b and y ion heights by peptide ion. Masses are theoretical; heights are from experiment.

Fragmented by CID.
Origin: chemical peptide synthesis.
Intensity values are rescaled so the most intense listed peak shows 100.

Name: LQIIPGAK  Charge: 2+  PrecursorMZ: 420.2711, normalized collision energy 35
147.113: 1 <y(1)>
218.150: 1 <y(2)>
242.150: 52 <b(2)>
243.158: 4 <y(5)^2>
275.171: 1 <y(3)>
299.700: 1 <y(6)^2>
355.234: 15 <b(3)>
363.729: 8 <y(7)^2>
372.224: 14 <y(4)>
468.318: 6 <b(4)>
485.308: 21 <y(5)>
565.371: 1 <b(5)>
598.392: 100 <y(6)>
622.392: 1 <b(6)>
693.429: 1 <b(7)>
726.451: 2 <y(7)>

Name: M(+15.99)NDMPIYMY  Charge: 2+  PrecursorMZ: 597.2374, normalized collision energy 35
182.081: 28 <y(1)>
313.122: 9 <y(2)>
377.113: 1 <b(3)>
476.185: 19 <y(3)>
508.153: 14 <b(4)>
605.206: 2 <b(5)>
686.322: 14 <y(5)>
718.290: 15 <b(6)>
817.362: 1 <y(6)>
881.353: 25 <b(7)>
932.389: 18 <y(7)>
1012.394: 100 <b(8)>

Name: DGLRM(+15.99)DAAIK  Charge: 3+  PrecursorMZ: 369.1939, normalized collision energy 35
147.113: 10 <y(1)>
166.121: 1 <y(3)^2>
173.056: 12 <b(2)>
221.624: 4 <b(4)^2>
259.153: 3 <y(5)^2>
260.197: 18 <y(2)>
286.140: 18 <b(3)>
295.142: 7 <b(5)^2>
331.234: 100 <y(3)>
332.670: 18 <y(6)^2>
352.655: 13 <b(6)^2>
388.174: 21 <b(7)^2>
402.271: 18 <y(4)>
410.721: 64 <y(7)^2>
423.692: 6 <b(8)^2>
442.241: 4 <b(4)>
467.263: 60 <y(8)^2>
480.234: 9 <b(9)^2>
495.774: 97 <y(9)^2>
517.298: 15 <y(5)>
589.276: 2 <b(5)>
664.333: 3 <y(6)>
704.303: 1 <b(6)>
820.435: 1 <y(7)>
846.377: 2 <b(8)>

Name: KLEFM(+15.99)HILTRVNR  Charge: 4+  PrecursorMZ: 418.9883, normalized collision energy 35
121.597: 1 <b(2)^2>
175.119: 1 <y(1)>
186.118: 1 <b(3)^2>
242.186: 1 <b(2)>
268.135: 1 <b(6)^3>
272.669: 1 <y(4)^2>
289.162: 1 <y(2)>
291.187: 1 <y(7)^3>
305.830: 1 <b(7)^3>
323.193: 3 <y(5)^2>
333.170: 1 <b(5)^2>
336.874: 10 <y(8)^3>
343.525: 1 <b(8)^3>
371.229: 3 <b(3)>
377.207: 1 <b(9)^3>
379.735: 59 <y(6)^2>
385.885: 2 <y(9)^3>
388.230: 3 <y(3)>
401.699: 6 <b(6)^2>
429.241: 1 <b(10)^3>
434.908: 11 <y(10)^3>
436.277: 37 <y(7)^2>
458.241: 5 <b(7)^2>
462.264: 1 <b(11)^3>
477.922: 16 <y(11)^3>
500.278: 1 <b(12)^3>
504.807: 29 <y(8)^2>
515.617: 100 <y(12)^3>
518.297: 3 <b(4)>
544.331: 1 <y(4)>
565.307: 1 <b(9)^2>
578.324: 3 <y(9)^2>
643.358: 1 <b(10)^2>
645.379: 1 <y(5)>
651.859: 10 <y(10)^2>
665.333: 1 <b(5)>
692.892: 1 <b(11)^2>
716.380: 2 <y(11)^2>
758.463: 1 <y(6)>
802.392: 2 <b(6)>
915.476: 1 <b(7)>
1129.607: 1 <b(9)>

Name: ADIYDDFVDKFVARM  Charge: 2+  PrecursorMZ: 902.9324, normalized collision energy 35
300.155: 2 <b(3)>
306.159: 2 <y(2)>
377.197: 6 <y(3)>
463.219: 1 <b(4)>
476.265: 13 <y(4)>
483.265: 1 <y(8)^2>
556.800: 6 <y(9)^2>
578.246: 4 <b(5)>
591.769: 1 <b(10)^2>
614.313: 15 <y(10)^2>
623.333: 25 <y(5)>
665.304: 2 <b(11)^2>
671.827: 7 <y(11)^2>
693.273: 5 <b(6)>
714.838: 1 <b(12)^2>
750.356: 1 <b(13)^2>
751.428: 54 <y(6)>
753.358: 34 <y(12)^2>
809.900: 100 <y(13)^2>
828.407: 22 <b(14)^2>
840.341: 11 <b(7)>
866.455: 36 <y(7)>
867.414: 15 <y(14)^2>
939.409: 7 <b(8)>
965.524: 20 <y(8)>
1054.436: 7 <b(9)>
1112.592: 32 <y(9)>
1182.531: 1 <b(10)>
1227.619: 25 <y(10)>
1329.600: 7 <b(11)>
1342.646: 21 <y(11)>
1428.668: 5 <b(12)>
1499.705: 2 <b(13)>
1505.709: 8 <y(12)>
1618.793: 1 <y(13)>
1655.806: 1 <b(14)>
1733.820: 1 <y(14)>

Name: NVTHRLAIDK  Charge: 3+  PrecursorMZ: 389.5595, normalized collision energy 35
147.113: 2 <y(1)>
188.116: 1 <y(3)^2>
214.119: 6 <b(2)>
262.140: 1 <y(2)>
280.176: 1 <y(5)^2>
304.667: 2 <b(5)^2>
315.166: 1 <b(3)>
358.227: 2 <y(6)^2>
361.209: 1 <b(6)^2>
375.224: 2 <y(3)>
396.727: 1 <b(7)^2>
426.756: 7 <y(7)^2>
446.261: 1 <y(4)>
452.225: 1 <b(4)>
453.269: 1 <b(8)^2>
477.280: 100 <y(8)^2>
510.783: 12 <b(9)^2>
526.814: 4 <y(9)^2>
559.345: 1 <y(5)>
608.326: 1 <b(5)>
715.446: 1 <y(6)>
721.410: 1 <b(6)>
792.448: 1 <b(7)>
852.505: 1 <y(7)>
905.532: 1 <b(8)>

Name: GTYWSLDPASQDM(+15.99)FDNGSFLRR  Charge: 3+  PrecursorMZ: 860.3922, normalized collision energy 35
296.190: 1 <y(4)^2>
322.140: 4 <b(3)>
331.220: 1 <y(2)>
368.217: 1 <y(6)^2>
444.304: 1 <y(3)>
482.752: 1 <y(8)^2>
508.219: 7 <b(4)>
556.286: 3 <y(9)^2>
591.373: 4 <y(4)>
595.251: 7 <b(5)>
629.803: 10 <y(10)^2>
678.405: 2 <y(5)>
687.317: 5 <y(11)^2>
708.335: 8 <b(6)>
735.426: 5 <y(6)>
751.346: 6 <y(12)^2>
794.862: 12 <y(13)^2>
823.362: 24 <b(7)>
830.381: 15 <y(14)^2>
849.469: 6 <y(7)>
878.907: 94 <y(15)^2>
920.415: 3 <b(8)>
936.421: 88 <y(16)^2>
964.496: 4 <y(8)>
991.452: 2 <b(9)>
992.963: 32 <y(17)^2>
1036.479: 100 <y(18)^2>
1078.484: 4 <b(10)>
1111.564: 2 <y(9)>
1129.518: 61 <y(19)^2>
1203.029: 3 <b(21)^2>
1206.543: 2 <b(11)>
1258.600: 1 <y(10)>
1261.574: 2 <y(21)^2>
1501.685: 1 <y(12)>
1659.754: 1 <y(14)>
1730.700: 1 <b(15)>

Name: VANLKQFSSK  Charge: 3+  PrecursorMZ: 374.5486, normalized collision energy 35
117.576: 1 <y(2)^2>
147.113: 5 <y(1)>
161.092: 1 <y(3)^2>
171.113: 100 <b(2)>
234.145: 6 <y(2)>
234.626: 9 <y(4)^2>
263.671: 12 <b(5)^2>
285.156: 20 <b(3)>
298.656: 22 <y(5)^2>
321.177: 24 <y(3)>
327.700: 13 <b(6)^2>
362.703: 41 <y(6)^2>
398.240: 18 <b(4)>
468.245: 100 <y(4)>
488.267: 14 <b(9)^2>
526.335: 13 <b(5)>
596.304: 29 <y(5)>
654.393: 6 <b(6)>
724.399: 12 <y(6)>
801.462: 1 <b(7)>
837.483: 1 <y(7)>
888.494: 1 <b(8)>

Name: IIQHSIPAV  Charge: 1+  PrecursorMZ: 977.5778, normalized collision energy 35
286.176: 1 <y(3)>
355.234: 1 <b(3)>
399.260: 1 <y(4)>
486.292: 1 <y(5)>
492.293: 10 <b(4)>
579.325: 23 <b(5)>
623.351: 4 <y(6)>
692.409: 100 <b(6)>
751.410: 2 <y(7)>
789.462: 2 <b(7)>
860.499: 12 <b(8)>
864.494: 1 <y(8)>